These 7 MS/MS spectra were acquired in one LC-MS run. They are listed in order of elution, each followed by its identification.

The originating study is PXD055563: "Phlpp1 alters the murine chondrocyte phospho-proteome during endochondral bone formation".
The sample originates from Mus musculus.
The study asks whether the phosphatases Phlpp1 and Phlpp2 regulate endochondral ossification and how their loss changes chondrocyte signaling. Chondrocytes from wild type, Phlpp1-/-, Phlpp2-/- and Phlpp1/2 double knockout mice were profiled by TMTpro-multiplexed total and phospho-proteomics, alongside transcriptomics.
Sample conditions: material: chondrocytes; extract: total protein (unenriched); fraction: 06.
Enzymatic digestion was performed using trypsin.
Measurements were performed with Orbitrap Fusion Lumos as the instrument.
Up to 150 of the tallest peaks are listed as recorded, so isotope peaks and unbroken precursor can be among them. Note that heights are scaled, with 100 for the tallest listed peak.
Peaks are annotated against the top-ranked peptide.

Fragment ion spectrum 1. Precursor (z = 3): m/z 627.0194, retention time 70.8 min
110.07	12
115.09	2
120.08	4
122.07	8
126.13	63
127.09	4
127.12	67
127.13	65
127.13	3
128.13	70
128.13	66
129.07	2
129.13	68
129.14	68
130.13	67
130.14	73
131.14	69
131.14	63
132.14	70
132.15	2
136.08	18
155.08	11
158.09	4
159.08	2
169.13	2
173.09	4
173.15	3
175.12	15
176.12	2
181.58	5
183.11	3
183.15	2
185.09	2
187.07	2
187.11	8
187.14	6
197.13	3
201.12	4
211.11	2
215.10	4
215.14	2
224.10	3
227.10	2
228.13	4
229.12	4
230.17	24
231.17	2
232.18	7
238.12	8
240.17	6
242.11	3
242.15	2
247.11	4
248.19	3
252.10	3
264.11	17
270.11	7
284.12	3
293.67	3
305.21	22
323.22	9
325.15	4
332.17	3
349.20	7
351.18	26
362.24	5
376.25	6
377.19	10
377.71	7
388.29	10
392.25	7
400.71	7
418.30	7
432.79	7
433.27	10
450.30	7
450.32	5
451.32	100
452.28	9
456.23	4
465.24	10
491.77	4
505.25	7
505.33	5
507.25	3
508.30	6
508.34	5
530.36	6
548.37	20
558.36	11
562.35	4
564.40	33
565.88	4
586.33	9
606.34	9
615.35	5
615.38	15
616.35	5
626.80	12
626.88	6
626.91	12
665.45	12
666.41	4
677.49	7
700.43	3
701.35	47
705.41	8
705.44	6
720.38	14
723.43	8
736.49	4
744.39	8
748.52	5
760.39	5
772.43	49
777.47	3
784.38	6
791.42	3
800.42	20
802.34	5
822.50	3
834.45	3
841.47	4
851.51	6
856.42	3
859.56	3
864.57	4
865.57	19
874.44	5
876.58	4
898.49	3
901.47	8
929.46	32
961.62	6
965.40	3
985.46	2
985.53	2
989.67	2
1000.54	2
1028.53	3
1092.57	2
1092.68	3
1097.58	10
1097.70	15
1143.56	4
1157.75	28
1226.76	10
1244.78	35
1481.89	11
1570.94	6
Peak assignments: 451.32 (y1 +K(tmtpro)); 564.40 (y2 +L); 665.45 (y3 +T); 736.49 (y4 +A); 851.51 (y5 +D); 433.27 (b1 +(tmtpro)-Q); 586.33 (b2 +H(ox)); 293.67 (b2++); 701.35 (b3 +D); 351.18 (b3++); 800.42 (b4 +V); 400.71 (b4++); 929.46 (b5 +E); 465.24 (b5++); 1028.53 (b6 +V); 1143.56 (b7 +D); 456.23 (b5-H2O++); 772.43 (a4); 901.47 (a5); 1000.54 (a6); 110.07 (imm. H); 305.21 (tag ion); 126.13 (tag reporter); 127.12 (tag reporter); 127.13 (tag reporter); 127.13 (tag reporter); 128.13 (tag reporter); 128.13 (tag reporter); 129.13 (tag reporter); 129.14 (tag reporter); 130.13 (tag reporter); 130.14 (tag reporter); 131.14 (tag reporter); 131.14 (tag reporter); 132.14 (tag reporter); 132.15 (tag reporter)
Peptide matches:
#1 (tmtpro)-QH(ox)DVEVDATLK(tmtpro) 90%
Modifications: a TMTpro tag on the N-terminus, oxidation on H2 and a TMTpro tag on K11 | Chemical formula: C69[13C]14H137N17[15N]4O27 | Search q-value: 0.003 | Organism: Mus musculus | Order not shown by the fragments: none

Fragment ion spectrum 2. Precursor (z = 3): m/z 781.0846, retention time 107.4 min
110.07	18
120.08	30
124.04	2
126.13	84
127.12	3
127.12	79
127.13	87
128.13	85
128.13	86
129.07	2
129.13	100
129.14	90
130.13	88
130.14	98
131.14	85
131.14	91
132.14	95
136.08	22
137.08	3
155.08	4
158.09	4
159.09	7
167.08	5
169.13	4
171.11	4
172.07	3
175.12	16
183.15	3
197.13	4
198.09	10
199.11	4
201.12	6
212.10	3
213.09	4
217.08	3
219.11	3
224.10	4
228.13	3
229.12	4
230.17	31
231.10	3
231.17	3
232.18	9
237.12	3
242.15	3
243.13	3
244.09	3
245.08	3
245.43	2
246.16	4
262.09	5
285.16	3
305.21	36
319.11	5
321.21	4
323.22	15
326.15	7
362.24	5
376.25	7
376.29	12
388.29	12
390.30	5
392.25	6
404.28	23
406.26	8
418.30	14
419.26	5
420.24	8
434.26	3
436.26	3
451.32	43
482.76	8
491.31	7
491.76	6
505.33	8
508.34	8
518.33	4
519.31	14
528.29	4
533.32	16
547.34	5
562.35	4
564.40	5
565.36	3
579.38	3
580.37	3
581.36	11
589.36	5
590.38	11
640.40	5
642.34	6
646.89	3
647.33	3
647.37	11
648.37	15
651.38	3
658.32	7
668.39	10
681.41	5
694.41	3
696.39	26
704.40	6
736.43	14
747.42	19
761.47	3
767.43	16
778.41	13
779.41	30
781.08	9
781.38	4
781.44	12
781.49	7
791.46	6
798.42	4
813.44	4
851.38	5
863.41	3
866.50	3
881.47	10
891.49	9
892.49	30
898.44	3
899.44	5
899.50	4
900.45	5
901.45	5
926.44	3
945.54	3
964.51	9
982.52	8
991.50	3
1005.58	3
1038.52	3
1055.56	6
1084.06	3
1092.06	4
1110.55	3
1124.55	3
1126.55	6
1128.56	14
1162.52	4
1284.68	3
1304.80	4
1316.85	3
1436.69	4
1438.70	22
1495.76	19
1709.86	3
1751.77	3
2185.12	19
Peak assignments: 451.32 (y1 +K(tmtpro)); 508.34 (y2 +G); 791.46 (y5 +GPE); 1055.56 (y7 +IE(na)); 528.29 (y7++); 642.34 (y9++ +LD); 1495.76 (y11 +PD); 1709.86 (y13 +DV); 404.28 (b1 +(tmtpro)-V); 519.31 (b2 +D); 747.42 (b4 +ID); 376.29 (a1); 491.31 (a2); 781.08 (precursor+++); 305.21 (tag ion); 126.13 (tag reporter); 127.12 (tag reporter); 127.12 (tag reporter); 127.13 (tag reporter); 128.13 (tag reporter); 128.13 (tag reporter); 129.13 (tag reporter); 129.14 (tag reporter); 130.13 (tag reporter); 130.14 (tag reporter); 131.14 (tag reporter); 131.14 (tag reporter); 132.14 (tag reporter)
Peptide matches:
#1 (tmtpro)-VDIDVPDLDIEGPEGK(tmtpro) and a sodium ion in place of a proton (+21.982 Da), position not fixed by the fragments 90%
Organism: Mus musculus

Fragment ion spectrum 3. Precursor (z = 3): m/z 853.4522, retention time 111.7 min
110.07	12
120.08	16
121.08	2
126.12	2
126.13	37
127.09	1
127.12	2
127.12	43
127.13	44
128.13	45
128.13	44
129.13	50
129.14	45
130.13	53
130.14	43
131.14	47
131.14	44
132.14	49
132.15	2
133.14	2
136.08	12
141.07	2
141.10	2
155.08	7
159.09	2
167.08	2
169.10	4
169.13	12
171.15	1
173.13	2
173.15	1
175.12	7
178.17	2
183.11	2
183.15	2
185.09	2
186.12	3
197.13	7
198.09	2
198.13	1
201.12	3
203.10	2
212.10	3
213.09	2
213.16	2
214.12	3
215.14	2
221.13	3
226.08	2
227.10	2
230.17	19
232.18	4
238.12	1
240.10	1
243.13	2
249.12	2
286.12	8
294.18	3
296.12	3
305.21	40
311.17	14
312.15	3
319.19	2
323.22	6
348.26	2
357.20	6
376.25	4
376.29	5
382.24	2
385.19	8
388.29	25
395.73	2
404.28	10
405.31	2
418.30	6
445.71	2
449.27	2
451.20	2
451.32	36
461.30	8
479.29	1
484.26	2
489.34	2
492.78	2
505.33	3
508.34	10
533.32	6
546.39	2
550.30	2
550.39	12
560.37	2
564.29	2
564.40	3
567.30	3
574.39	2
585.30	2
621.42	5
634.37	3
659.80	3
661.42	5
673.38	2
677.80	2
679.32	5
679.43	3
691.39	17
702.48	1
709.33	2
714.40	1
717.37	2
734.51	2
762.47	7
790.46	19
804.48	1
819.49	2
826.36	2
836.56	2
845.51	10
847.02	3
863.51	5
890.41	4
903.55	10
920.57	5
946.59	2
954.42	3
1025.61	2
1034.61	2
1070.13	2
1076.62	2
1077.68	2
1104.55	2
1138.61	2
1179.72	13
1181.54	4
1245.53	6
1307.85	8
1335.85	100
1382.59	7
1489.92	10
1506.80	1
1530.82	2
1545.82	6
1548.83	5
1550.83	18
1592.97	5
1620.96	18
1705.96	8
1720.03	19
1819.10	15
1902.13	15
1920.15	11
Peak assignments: 451.32 (y1 +K(tmtpro)); 508.34 (y2 +G); 621.42 (y3 +I); 734.51 (y4 +L); 1077.68 (y7 +IET); 449.27 (b2 +(tmtpro)-GS); 564.29 (b3 +N(deam)); 679.32 (b4 +D); 826.36 (b5 +M(ox)); 954.42 (b6 +Q); 1245.53 (b8 +YQ); 1382.59 (b9 +H); 946.59 (y6-H2O); 890.41 (b6-CH4SO); 1181.54 (b8-CH4SO); 110.07 (imm. H); 136.08 (imm. Y); 305.21 (tag ion); 126.12 (tag reporter); 126.13 (tag reporter); 127.12 (tag reporter); 127.12 (tag reporter); 127.13 (tag reporter); 128.13 (tag reporter); 128.13 (tag reporter); 129.13 (tag reporter); 129.14 (tag reporter); 130.13 (tag reporter); 130.14 (tag reporter); 131.14 (tag reporter); 131.14 (tag reporter); 132.14 (tag reporter); 132.15 (tag reporter); 133.14 (tag reporter)
Peptide matches:
#1 (tmtpro)-GSN(deam)DM(ox)QYQHVIETLIGK(tmtpro) 85%
Modifications: a TMTpro tag on the N-terminus, deamidation on N3, oxidation on M5 and a TMTpro tag on K17 | Chemical formula: C99[13C]14H182N24[15N]4O36S | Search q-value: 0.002 | Organism: Mus musculus | Order not shown by the fragments: G1-S2, Y7-Q8, I11-T13

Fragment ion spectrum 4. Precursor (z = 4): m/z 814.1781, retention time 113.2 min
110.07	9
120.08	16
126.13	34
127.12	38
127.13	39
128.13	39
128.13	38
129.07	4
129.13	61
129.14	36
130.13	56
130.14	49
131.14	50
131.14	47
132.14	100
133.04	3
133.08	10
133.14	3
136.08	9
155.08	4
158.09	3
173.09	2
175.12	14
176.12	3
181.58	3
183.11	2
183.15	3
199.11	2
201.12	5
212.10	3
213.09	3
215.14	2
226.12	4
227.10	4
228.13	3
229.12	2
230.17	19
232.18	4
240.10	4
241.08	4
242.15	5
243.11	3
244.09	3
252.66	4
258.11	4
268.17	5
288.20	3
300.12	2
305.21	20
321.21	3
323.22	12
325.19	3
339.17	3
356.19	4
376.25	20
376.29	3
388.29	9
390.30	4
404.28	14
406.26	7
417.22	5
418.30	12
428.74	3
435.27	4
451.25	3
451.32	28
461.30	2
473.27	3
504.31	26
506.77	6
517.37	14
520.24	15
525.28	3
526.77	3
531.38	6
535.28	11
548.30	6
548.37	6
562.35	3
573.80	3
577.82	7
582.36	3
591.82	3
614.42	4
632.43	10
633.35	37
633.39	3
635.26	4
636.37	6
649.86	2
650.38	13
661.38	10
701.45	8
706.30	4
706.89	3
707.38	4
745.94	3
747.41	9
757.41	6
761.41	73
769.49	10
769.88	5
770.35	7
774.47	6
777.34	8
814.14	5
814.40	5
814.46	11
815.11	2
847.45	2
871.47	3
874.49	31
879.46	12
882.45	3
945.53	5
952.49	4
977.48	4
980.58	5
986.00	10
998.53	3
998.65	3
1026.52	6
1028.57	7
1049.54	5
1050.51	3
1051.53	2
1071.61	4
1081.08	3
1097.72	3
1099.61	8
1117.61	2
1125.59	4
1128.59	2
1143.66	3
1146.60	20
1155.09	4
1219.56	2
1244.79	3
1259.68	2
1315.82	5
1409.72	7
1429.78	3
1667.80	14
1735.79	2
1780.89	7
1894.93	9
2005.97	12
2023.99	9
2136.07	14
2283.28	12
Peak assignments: 175.12 (y1 +R); 520.24 (y4 +ESE); 635.26 (y5 +D); 706.30 (y6 +A); 777.34 (y7 +A); 1409.72 (y10 +AEK(tmtpro)); 769.88 (y11++ +E); 1667.80 (y12 +E); 1780.89 (y13 +L); 1894.93 (y14 +N); 2136.07 (y16 +LQ); 376.25 (b1 +(tmtpro)-A); 504.31 (b2 +Q); 633.35 (b3 +E); 761.41 (b4 +Q); 874.49 (b5 +L); 945.53 (b6 +A); 1117.61 (b8 +TA); 158.09 (y1-NH3); 2005.97 (y15-NH3); 1028.57 (b7-H2O); 1099.61 (b8-H2O); 258.11 (int(AAD)); 356.19 (int(LQN)); 633.39 (int(AEK(tmtpro))); 305.21 (tag ion); 126.13 (tag reporter); 127.12 (tag reporter); 127.13 (tag reporter); 128.13 (tag reporter); 128.13 (tag reporter); 129.13 (tag reporter); 129.14 (tag reporter); 130.13 (tag reporter); 130.14 (tag reporter); 131.14 (tag reporter); 131.14 (tag reporter); 132.14 (tag reporter); 133.14 (tag reporter); 176.12 (y1 13C)
Peptide matches:
#1 (tmtpro)-AQEQLATALQNLEEAEK(tmtpro)AADESER at M+1 99%
Modifications: a TMTpro tag on the N-terminus and a TMTpro tag on K17 | Chemical formula: C124[13C]14H228N34[15N]4O51 | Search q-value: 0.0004 | Organism: Mus musculus | Order not shown by the fragments: T7-A8, L9-Q10, A15-K17, E21-E23

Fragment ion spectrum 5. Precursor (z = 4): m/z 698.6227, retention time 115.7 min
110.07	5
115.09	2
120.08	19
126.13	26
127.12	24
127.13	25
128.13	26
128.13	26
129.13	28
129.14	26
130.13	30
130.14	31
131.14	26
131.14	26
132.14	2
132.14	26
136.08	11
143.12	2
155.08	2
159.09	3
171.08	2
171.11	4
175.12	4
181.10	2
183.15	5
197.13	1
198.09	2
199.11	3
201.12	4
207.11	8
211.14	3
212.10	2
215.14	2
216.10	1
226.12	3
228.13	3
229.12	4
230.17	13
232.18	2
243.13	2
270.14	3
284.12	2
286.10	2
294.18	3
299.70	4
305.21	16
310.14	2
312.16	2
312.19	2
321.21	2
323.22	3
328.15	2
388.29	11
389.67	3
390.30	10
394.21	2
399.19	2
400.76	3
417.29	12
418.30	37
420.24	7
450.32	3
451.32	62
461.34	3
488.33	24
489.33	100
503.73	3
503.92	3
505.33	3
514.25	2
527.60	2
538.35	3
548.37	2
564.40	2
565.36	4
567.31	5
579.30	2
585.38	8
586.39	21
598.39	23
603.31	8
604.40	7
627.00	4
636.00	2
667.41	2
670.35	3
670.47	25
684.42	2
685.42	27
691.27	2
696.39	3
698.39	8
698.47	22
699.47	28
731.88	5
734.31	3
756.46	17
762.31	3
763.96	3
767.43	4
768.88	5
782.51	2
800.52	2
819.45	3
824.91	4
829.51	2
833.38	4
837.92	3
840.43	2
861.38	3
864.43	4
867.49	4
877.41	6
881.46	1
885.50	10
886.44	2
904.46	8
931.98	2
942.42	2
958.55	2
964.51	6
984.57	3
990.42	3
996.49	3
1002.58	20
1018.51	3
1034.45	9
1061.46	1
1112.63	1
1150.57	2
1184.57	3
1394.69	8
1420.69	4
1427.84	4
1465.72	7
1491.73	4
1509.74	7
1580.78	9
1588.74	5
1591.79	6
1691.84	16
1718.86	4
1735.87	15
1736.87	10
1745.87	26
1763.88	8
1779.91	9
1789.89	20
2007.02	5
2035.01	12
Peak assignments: 451.32 (y1 +K(tmtpro)); 598.39 (y2 +F); 299.70 (y2++); 685.42 (y3 +S); 756.46 (y4 +A); 885.50 (y5 +E); 984.57 (y6 +V); 1112.63 (y8 +GA); 1591.79 (y13); 1789.89 (y15 +PT); 996.49 (y17++ +SD); 418.30 (b1 +(tmtpro)-L); 489.33 (b2 +A); 586.39 (b3 +P); 800.52 (b5 +IT); 1002.58 (b7 +SD); 1509.74 (b12); 1580.78 (b13 +A); 667.41 (y3-H2O); 867.49 (y5-H2O); 837.92 (y14-H2O++); 886.44 (y15-H2O++); 782.51 (b5-H2O); 1420.69 (b11-H2O); 1491.73 (b12-H2O); 1718.86 (b15-H2O); 390.30 (a1); 461.34 (a2); 143.12 (int(AV-CO)); 171.11 (int(AV)); 181.10 (int(PT-H2O)); 183.15 (int(PI-CO)); 197.13 (int(IT-H2O)); 199.11 (int(PT)); 201.12 (int(VE-CO)); 211.14 (int(PI)); 215.14 (int(IT)); 228.13 (int(AVG)); 229.12 (int(VE)); 294.18 (int(PIT-H2O)); 312.19 (int(PIT)); 514.25 (int(PITSD)); 120.08 (imm. F); 305.21 (tag ion); 126.13 (tag reporter); 127.12 (tag reporter); 127.13 (tag reporter); 128.13 (tag reporter); 128.13 (tag reporter); 129.13 (tag reporter); 129.14 (tag reporter); 130.13 (tag reporter); 130.14 (tag reporter); 131.14 (tag reporter); 131.14 (tag reporter); 132.14 (tag reporter); 132.14 (tag reporter)
Peptide matches:
#1 (tmtpro)-LAPITSDPTEAAAVGAVEASFK(tmtpro), carrying a calcium ion in place of two protons (+37.947 Da) at an undetermined site 90%
Organism: Mus musculus

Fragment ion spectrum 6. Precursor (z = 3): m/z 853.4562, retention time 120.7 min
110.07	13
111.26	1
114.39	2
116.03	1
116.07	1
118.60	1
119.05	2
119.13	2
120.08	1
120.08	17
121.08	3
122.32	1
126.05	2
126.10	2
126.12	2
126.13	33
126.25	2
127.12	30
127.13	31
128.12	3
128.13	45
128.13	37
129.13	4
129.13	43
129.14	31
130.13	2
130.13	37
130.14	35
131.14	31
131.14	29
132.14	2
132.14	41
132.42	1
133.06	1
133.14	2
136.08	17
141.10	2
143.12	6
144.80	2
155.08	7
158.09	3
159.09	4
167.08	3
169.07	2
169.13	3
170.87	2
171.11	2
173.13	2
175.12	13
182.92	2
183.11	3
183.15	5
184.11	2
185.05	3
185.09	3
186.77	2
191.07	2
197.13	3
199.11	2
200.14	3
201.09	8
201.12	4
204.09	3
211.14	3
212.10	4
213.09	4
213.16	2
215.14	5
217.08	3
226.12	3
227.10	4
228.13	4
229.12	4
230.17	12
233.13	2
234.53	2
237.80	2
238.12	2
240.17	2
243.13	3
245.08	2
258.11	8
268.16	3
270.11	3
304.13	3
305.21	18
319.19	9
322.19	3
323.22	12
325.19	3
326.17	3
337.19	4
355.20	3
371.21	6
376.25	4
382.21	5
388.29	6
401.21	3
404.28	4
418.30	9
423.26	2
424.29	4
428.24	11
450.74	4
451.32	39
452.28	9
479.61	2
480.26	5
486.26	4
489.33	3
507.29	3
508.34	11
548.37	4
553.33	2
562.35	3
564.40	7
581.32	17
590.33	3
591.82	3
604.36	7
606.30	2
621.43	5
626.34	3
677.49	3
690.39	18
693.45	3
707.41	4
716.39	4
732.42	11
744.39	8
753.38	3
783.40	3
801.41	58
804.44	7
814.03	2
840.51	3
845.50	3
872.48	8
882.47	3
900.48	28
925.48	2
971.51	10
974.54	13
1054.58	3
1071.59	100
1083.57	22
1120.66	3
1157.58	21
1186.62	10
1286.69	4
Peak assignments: 175.12 (y1 +R); 322.19 (y2 +F); 480.26 (y4 +SA); 690.39 (y6 +PI); 804.44 (y7 +N); 974.54 (y9 +GL); 1071.59 (y10 +P); 1186.62 (y11 +D); 452.28 (b1 +(tmtpro)-F); 581.32 (b2 +E); 744.39 (b3 +Y); 801.41 (b4 +G); 900.48 (b5 +V); 971.51 (b6 +A); 1157.58 (b8 +EG); 158.09 (y1-NH3); 337.19 (y6-NH3++); 783.40 (b4-H2O); 882.47 (b5-H2O); 424.29 (a1); 553.33 (a2); 716.39 (a3); 872.48 (a5); 143.12 (int(VA-CO)); 155.08 (int(PG)); 171.11 (int(VA)); 173.13 (int(IS-CO)); 183.11 (int(IS-H2O)); 183.15 (int(PI-CO)); 184.11 (int(NP-CO)); 185.09 (int(DP-CO)); 200.14 (int(LN-CO)); 201.09 (int(AE)); 201.12 (int(IS)); 211.14 (int(PI)); 212.10 (int(NP)); 213.09 (int(DP)); 213.16 (int(IV)); 228.13 (int(LN)); 258.11 (int(AEG)); 268.16 (int(PGL)); 270.11 (int(DPG)); 325.19 (int(LNP)); 382.21 (int(PGLN)); 120.08 (imm. F); 136.08 (imm. Y); 305.21 (tag ion); 126.12 (tag reporter); 126.13 (tag reporter); 127.12 (tag reporter); 127.13 (tag reporter); 128.12 (tag reporter); 128.13 (tag reporter); 128.13 (tag reporter); 129.13 (tag reporter); 129.13 (tag reporter); 129.14 (tag reporter); 130.13 (tag reporter); 130.13 (tag reporter); 130.14 (tag reporter); 131.14 (tag reporter); 131.14 (tag reporter); 132.14 (tag reporter); 132.14 (tag reporter); 133.14 (tag reporter); 121.08 (imm. F 13C)
Peptide matches:
#1 (tmtpro)-FEYGVAEGIVDPGLNPISAFR at M+3 99%
Modifications: a TMTpro tag on the N-terminus | Chemical formula: C112[13C]7H180N26[15N]2O34 | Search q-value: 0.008 | Organism: Mus musculus | Order not shown by the fragments: E7-G8, I9-V10, G13-L14, P16-I17, S18-A19

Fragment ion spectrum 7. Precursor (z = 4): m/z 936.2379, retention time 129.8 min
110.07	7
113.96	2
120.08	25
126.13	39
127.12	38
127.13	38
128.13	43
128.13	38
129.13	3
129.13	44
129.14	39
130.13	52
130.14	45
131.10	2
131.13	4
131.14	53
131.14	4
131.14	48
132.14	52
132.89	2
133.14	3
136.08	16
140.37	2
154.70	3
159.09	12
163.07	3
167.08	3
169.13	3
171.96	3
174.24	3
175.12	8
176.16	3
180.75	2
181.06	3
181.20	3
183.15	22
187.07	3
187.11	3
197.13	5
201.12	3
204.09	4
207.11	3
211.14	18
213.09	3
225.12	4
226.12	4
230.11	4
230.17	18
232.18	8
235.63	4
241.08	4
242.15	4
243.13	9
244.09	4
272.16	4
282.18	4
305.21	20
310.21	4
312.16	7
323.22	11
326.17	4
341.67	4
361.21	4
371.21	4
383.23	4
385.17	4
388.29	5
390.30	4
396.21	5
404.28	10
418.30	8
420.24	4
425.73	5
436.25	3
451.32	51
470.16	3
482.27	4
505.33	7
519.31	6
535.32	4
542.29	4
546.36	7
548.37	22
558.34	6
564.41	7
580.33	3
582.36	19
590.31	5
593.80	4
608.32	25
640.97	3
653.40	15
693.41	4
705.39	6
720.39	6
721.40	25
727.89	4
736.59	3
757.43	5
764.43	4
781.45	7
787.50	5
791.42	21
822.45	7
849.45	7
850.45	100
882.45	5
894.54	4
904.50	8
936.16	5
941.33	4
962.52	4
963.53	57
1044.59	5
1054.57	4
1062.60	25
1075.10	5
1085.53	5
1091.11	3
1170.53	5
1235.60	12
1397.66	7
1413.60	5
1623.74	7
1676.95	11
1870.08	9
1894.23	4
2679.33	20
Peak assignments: 451.32 (y1 +K(tmtpro)); 582.36 (y2 +M); 653.40 (y3 +A); 781.45 (y4 +Q); 894.54 (y5 +L); 1085.53 (y15++); 1235.60 (y18++ +ATQ); 420.24 (b1 +(tmtpro)-D); 608.32 (b3 +ST); 721.40 (b4 +L); 850.45 (b5 +E); 963.53 (b6 +L); 1062.60 (b7 +V); 764.43 (y4-NH3); 590.31 (b3-H2O); 1044.59 (b7-H2O); 580.33 (a3); 693.41 (a4); 822.45 (a5); 169.13 (int(VP-CO)); 183.15 (int(PI-CO)); 197.13 (int(VP)); 211.14 (int(PI)); 225.12 (int(LE-H2O)); 230.11 (int(TQ)); 242.15 (int(LQ)); 243.13 (int(LE)); 282.18 (int(PIA)); 310.21 (int(LVP)); 383.23 (int(PIAT)); 136.08 (imm. Y); 159.09 (imm. W); 305.21 (tag ion); 126.13 (tag reporter); 127.12 (tag reporter); 127.13 (tag reporter); 128.13 (tag reporter); 128.13 (tag reporter); 129.13 (tag reporter); 129.13 (tag reporter); 129.14 (tag reporter); 130.13 (tag reporter); 130.14 (tag reporter); 131.13 (tag reporter); 131.14 (tag reporter); 131.14 (tag reporter); 131.14 (tag reporter); 132.14 (tag reporter); 133.14 (tag reporter)
Peptide matches:
#1 (tmtpro)-DSTLELVPIATQNYEAWLGQEYLQAMK(tmtpro) and a sodium ion in place of a proton (+21.982 Da), position not fixed by the fragments 90%
Organism: Mus musculus